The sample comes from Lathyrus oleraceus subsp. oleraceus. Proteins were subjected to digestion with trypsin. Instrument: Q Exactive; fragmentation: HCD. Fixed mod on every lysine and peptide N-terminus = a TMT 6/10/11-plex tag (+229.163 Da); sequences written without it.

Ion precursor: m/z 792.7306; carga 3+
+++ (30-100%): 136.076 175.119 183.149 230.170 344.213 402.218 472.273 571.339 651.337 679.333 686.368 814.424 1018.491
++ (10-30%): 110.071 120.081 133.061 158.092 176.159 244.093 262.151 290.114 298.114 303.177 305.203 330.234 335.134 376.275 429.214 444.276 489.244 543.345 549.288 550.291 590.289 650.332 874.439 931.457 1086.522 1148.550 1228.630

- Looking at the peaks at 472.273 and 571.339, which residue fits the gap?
  Taking the difference yields 99.066, in agreement with valine (V), residue mass 99.068.

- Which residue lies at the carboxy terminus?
  R = arginine.

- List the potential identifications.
  NQVDQYGNPISGGGGLTGEAGR
Probability: 99%
Also possible: n/a

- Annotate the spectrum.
  imm. Y 136.076, y1-NH3 158.092, y1 175.119, intact tag 230.170, internal DQ 244.093, y3 303.177, internal YGN 335.134, b1 344.213, a2 444.276, b2 472.273, y5 489.244, a3 543.345, b3 571.339, y6 590.289, b4 686.368, b5 814.424, y10 874.439, y11 931.457, y12 1018.491, b8 1148.550, y14 1228.630

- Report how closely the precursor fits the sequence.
  +1.3 ppm, based on a calculated m/z of 792.7296.

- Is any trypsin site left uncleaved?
  It has none.

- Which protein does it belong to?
  Dehydrin DHN2 (DHN2, P28640, Pisum sativum), residues 23 to 44 (not unique: other genes encoding it, 1).